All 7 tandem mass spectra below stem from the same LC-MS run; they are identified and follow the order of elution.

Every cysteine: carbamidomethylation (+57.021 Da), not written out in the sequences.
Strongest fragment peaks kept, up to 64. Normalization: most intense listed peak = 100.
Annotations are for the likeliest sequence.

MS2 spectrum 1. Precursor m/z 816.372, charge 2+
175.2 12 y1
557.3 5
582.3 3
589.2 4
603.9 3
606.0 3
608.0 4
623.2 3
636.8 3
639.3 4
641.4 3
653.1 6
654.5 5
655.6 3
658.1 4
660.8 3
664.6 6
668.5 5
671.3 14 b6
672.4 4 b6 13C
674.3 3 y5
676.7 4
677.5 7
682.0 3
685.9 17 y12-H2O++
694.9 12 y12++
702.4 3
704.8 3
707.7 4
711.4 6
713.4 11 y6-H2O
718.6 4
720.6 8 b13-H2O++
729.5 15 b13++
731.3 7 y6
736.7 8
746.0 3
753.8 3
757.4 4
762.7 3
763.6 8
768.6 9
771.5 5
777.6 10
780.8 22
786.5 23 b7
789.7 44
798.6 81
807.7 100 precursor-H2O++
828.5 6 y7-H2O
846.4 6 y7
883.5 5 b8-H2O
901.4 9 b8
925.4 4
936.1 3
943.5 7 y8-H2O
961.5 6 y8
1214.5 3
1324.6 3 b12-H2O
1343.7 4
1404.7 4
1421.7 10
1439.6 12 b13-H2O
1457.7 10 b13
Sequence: QDGRVDDDGRVEDR [near certain, 99%]
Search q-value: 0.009

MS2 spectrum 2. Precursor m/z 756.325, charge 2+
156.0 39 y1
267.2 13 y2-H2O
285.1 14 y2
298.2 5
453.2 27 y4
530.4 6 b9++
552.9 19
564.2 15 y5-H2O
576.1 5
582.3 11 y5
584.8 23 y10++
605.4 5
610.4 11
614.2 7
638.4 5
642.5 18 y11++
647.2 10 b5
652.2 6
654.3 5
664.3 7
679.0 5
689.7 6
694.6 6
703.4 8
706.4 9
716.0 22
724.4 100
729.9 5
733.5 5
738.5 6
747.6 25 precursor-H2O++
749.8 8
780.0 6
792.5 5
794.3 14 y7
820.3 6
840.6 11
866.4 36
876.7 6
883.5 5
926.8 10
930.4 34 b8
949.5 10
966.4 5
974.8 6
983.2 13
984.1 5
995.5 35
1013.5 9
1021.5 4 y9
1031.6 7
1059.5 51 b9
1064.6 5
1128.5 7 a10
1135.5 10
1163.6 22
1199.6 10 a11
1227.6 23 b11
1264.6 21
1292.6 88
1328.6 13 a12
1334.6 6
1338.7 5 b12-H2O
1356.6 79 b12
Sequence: IDDM(+15.99)RAPDEPAEH [near certain, 99%]
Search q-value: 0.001

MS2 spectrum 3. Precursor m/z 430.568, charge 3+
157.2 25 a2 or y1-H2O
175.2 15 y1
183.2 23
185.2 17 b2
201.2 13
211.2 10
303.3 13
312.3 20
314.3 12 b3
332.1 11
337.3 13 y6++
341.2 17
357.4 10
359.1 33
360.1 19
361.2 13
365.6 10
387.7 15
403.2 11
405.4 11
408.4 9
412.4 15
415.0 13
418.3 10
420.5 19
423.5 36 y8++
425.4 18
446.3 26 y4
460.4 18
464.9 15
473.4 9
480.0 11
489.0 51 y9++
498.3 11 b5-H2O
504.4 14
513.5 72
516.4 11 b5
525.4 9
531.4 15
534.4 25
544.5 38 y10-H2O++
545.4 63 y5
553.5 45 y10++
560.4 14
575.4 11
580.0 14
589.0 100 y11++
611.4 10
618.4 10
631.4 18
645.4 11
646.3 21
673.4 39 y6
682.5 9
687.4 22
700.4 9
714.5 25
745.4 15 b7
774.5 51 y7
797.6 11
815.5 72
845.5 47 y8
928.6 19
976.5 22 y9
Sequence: IAEMATKVEAAR [near certain, 99%]
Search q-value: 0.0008

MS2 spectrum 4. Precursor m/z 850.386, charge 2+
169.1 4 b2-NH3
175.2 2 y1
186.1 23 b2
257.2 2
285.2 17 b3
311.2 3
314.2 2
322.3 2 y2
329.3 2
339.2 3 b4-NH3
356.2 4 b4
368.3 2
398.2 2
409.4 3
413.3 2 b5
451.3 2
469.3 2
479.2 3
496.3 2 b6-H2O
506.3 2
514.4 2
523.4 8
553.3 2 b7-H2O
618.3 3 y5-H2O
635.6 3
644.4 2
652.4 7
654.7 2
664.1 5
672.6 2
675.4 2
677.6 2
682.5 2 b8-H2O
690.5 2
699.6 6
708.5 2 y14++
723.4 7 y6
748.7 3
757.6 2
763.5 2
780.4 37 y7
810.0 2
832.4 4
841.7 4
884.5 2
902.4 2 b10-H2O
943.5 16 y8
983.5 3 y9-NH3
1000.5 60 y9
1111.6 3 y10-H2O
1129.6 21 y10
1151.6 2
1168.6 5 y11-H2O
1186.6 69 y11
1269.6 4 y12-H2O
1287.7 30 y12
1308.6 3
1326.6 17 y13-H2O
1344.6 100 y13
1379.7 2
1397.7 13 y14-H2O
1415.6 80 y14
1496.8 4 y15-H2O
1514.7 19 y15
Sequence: GQVAGTGEGYGSENAFR [near certain, 99%]
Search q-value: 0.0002

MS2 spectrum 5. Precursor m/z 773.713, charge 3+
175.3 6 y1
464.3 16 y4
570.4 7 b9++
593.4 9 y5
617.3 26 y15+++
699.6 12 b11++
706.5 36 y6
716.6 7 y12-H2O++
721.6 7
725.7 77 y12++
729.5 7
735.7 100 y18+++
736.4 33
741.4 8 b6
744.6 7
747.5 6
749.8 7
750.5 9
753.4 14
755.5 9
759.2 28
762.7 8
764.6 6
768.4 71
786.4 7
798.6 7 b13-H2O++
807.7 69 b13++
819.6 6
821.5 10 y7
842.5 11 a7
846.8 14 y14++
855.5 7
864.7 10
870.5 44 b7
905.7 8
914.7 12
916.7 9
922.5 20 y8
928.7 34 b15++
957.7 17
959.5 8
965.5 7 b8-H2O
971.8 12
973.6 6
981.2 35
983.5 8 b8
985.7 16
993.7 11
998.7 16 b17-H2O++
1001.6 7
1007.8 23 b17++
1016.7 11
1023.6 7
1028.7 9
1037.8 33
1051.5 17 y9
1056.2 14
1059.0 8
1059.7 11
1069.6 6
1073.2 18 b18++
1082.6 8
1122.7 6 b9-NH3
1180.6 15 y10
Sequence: DLIERNELREETDLEGTMR [near certain, 99%]
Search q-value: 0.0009

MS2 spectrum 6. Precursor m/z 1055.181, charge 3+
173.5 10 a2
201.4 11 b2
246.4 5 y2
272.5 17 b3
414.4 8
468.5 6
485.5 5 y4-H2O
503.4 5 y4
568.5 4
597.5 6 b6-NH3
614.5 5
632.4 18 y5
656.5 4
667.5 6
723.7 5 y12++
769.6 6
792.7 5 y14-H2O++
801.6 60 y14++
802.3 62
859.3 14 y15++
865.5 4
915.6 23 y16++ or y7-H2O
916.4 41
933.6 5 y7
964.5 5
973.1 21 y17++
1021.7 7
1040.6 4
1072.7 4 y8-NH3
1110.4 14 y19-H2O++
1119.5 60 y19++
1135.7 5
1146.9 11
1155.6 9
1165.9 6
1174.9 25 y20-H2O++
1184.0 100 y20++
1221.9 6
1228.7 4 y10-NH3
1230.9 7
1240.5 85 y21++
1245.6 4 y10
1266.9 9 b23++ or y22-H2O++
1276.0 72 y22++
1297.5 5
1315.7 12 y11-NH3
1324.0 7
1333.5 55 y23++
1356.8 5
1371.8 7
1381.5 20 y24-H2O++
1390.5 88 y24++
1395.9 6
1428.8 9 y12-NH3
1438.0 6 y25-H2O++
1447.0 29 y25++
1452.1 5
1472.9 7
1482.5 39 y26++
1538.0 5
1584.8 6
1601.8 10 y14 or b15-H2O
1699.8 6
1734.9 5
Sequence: TVALNDALEEYDIDGVISGVRWDEQEAR [near certain, 99%]
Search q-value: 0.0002

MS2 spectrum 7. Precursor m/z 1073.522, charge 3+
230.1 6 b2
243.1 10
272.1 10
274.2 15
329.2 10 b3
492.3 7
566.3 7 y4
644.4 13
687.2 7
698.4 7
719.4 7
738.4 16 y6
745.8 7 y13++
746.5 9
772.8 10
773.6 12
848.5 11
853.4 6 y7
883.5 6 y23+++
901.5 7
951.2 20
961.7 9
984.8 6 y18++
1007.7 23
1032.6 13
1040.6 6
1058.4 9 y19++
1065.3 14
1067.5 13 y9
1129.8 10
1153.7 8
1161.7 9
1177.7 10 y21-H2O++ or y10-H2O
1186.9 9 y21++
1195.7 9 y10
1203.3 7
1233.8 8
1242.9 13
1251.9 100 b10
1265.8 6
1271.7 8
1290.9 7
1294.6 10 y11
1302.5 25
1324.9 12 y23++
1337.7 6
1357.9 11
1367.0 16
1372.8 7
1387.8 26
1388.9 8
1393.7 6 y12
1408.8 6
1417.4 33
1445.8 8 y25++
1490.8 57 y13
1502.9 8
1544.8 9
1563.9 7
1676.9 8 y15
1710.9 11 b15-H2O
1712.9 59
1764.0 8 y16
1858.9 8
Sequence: NDVLEYIQEFGFSSVPVVKDVDGDEVYR [near certain, 99%]
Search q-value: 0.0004

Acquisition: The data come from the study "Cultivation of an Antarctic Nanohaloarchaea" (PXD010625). Recorded for this sample: run type: fraction series; organism: Candidatus Nanohaloarchaeum antarcticus with Halorubrum lacusprofundi (enrichment co-culture); material: cells (whole cell protein extract); extract: SDS-PAGE gel slice, in-gel trypsin digest; fraction: gel slice below 52 kDa. Peptides were produced with trypsin as the protease. Run on Orbitrap Fusion Lumos. The fragment scans are low resolution (about ±0.5 m/z).